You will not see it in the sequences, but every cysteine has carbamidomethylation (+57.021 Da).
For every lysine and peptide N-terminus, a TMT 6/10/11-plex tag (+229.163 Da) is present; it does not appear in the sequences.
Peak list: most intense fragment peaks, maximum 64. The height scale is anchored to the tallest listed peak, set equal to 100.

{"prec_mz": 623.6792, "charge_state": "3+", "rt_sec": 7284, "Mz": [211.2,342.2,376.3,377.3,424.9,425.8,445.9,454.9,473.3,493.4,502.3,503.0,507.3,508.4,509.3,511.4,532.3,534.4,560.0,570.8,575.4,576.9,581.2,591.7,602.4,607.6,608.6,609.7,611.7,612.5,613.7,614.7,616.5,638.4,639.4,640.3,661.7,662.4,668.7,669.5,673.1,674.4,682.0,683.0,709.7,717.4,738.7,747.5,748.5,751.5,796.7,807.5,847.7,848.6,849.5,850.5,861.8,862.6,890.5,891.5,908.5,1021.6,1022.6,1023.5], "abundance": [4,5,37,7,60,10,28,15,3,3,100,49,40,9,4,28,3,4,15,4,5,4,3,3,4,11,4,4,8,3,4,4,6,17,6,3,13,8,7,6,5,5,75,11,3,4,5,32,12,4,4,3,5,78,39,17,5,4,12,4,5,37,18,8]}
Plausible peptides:
1) GTSSSSATLPLMMK - 0.99
Modified residues: only the fixed ones; Molecular formula: C74[13C]8H143N17[15N]2O25S2; Theoretical neutral mass: 1868.0153 Da; Precursor error: +0.3 ppm; Share of listed intensity explained: 73%; Cleavages seen: 7 of 13; Protein: Neutral amino acid transporter B(0) (SLC1A5, Q15758); Residues: 349-362; Termini: one end was not made by the enzyme; Stretches of unproven order: G1-A7
What each peak is: 502.3 (b9-H2O++), 848.6 (y5), 682.0 (b12++), 424.9 (y5++), 507.3 (y2), 849.5 (y5 M+1), 376.3 (y1), 1021.6 (b9), 747.5 (b13++), 445.9 (b8-H2O++), 511.4 (b9++), 1022.6 (b9 M+1), 638.4 (y3), 454.9 (b8++), 560.0 (b10++), 890.5 (b8-H2O), 607.6 (b11-H2O++), 508.4 (y2 M+1), 377.3 (y1 M+1), 639.4 (y3 M+1), 616.5 (b11++), 908.5 (b8), 891.5 (b8-H2O M+1), 534.4 (a4), 751.5 (y4), 807.5 (b7)

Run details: The sample was obtained from Homo sapiens. On-bead tryptic digestion of proximity-labeled proteins, TMT 11-plex labeling, high-pH reversed-phase fractionation into eight fractions; nanoLC C18 50 cm, Orbitrap Fusion with multinotch SPS-MS3 quantitation. The sample was digested using trypsin. MS2 spectra: CID, acquired on Orbitrap Fusion. Fragments were measured at unit resolution, so match them within 0.5 m/z.